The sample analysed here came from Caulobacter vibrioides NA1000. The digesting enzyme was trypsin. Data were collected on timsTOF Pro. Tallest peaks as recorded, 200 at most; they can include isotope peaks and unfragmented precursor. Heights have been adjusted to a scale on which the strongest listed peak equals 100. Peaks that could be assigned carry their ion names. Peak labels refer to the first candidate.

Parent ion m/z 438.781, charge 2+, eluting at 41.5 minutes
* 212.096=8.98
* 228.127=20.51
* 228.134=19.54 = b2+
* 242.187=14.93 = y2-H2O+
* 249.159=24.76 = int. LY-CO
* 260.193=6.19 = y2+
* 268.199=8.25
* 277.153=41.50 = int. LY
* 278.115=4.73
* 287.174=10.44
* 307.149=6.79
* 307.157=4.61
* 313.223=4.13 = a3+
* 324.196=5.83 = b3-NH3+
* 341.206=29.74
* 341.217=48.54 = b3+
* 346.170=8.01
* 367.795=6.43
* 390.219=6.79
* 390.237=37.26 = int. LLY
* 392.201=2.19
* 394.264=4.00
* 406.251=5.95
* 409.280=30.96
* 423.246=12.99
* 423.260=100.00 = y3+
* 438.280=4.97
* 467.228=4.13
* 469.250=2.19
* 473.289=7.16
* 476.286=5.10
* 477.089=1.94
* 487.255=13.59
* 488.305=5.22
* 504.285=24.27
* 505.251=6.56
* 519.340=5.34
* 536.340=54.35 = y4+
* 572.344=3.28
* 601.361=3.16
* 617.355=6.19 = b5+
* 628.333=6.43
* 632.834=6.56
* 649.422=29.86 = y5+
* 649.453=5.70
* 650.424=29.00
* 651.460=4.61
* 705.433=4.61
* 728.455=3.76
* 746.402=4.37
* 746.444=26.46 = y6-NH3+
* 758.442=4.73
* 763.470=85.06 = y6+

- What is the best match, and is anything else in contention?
  LNLLYLK, firm

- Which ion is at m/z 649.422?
  m/z 649.422 is due to y5+, that is, the last 5 residues (LLYLK), charge 1+.